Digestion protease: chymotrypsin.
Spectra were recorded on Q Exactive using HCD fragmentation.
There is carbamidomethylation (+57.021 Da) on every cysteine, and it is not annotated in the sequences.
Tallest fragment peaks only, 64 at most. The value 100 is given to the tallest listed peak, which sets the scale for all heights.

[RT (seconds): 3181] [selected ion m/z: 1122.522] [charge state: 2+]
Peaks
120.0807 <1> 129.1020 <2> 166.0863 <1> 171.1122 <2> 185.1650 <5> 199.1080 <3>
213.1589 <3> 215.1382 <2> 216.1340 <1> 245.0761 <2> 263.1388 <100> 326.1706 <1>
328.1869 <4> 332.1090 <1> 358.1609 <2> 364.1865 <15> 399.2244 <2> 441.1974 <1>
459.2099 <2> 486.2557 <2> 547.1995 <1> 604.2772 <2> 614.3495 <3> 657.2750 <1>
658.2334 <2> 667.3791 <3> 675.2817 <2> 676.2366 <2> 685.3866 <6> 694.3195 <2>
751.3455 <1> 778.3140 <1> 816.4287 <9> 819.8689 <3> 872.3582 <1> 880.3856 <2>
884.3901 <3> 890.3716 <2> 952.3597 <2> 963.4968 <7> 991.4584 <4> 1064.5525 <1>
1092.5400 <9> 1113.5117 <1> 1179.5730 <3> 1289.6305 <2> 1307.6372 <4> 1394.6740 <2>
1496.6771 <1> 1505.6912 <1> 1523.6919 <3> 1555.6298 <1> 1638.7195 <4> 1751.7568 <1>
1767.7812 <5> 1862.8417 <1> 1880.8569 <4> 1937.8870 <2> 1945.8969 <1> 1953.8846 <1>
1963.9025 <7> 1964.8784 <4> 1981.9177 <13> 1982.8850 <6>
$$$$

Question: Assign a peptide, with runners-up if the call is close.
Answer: {"LVDASKAMFESQSEDELTPF": "99%"}

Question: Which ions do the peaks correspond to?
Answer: 166.0863 -> y1; 263.1388 -> y2; 364.1865 -> y3; 213.1589 -> b2; 328.1869 -> b3; 399.2244 -> b4; 486.2557 -> b5; 614.3495 -> b6; 685.3866 -> b7; 816.4287 -> b8; 963.4968 -> b9; 1092.5400 -> b10; 1179.5730 -> b11; 1307.6372 -> b12; 1394.6740 -> b13; 1523.6919 -> b14; 1638.7195 -> b15; 819.8689 -> b15^2+; 1767.7812 -> b16; 884.3901 -> b16^2+; 1880.8569 -> b17; 1981.9177 -> b18; 991.4584 -> b18^2+; 667.3791 -> b7-18; 1289.6305 -> b12-18; 1505.6912 -> b14-18; 1862.8417 -> b17-18; 1963.9025 -> b18-18; 1964.8784 -> b18-17; 185.1650 -> a2; 1113.5117 -> p-18^2+; 171.1122 -> internal-TP-28; 199.1080 -> internal-TP; 215.1382 -> internal-LT; 216.1340 -> internal-SK; 245.0761 -> internal-ED; 332.1090 -> internal-SED; 358.1609 -> internal-DEL; 459.2099 -> internal-DELT; 120.0807 -> immonium F

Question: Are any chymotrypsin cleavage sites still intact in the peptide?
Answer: Total missed: 3 (after L1, F9 and L17).

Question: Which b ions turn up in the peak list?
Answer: b2, b3, b4, b5, b6, b7, b8, b9, b10, b11, b12, b13, b14, b15, b16, b17 and b18.

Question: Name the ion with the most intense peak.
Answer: m/z 263.1388: y2, the last 2 residues (PF), charge 1+.

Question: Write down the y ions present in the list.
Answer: y1, y2 and y3.